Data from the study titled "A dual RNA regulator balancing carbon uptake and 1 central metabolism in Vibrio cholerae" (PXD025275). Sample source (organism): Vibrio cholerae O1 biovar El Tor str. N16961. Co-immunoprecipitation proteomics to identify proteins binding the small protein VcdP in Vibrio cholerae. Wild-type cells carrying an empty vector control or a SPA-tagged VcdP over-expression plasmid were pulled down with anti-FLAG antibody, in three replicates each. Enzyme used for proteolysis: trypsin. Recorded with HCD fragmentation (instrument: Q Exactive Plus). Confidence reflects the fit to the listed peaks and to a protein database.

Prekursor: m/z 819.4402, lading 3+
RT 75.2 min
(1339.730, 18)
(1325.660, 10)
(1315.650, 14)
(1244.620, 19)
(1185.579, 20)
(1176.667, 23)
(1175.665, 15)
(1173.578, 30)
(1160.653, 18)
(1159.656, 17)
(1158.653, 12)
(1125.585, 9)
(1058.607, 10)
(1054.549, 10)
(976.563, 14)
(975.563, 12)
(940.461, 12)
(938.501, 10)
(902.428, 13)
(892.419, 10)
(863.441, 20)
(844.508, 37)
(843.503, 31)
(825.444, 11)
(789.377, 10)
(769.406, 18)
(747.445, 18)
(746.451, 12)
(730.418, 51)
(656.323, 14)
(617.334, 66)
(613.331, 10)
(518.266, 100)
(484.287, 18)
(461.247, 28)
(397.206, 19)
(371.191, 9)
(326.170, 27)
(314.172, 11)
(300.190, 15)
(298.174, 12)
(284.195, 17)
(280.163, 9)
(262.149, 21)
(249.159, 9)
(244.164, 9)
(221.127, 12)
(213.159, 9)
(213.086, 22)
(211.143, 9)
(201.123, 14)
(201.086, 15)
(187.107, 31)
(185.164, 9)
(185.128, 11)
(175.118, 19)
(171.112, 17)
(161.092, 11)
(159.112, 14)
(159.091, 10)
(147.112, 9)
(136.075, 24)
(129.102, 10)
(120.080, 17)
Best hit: VALADADLSVNDITDVILVGGQTR as its M+1 isotope [strong]
Elemental formula: C105H179N29O38
Calculated mass: 2454.2966 Da
Cleavages seen: 11 of 23
Protein's organism: Vibrio cholerae
Neutral mass: 2455.299 Da (M+1 peak)
Peaks accounted for:
175.118  y1
461.247  y4
518.266  y5
617.334  y6
730.418  y7
843.503  y8
1158.653  y11
171.112  b2
284.195  b3
656.323  b7
769.406  b8
300.190  internal LSV
371.191  internal ALAD
844.508  y8 isotope
1159.656  y11 isotope
1160.653  y11 2nd isotope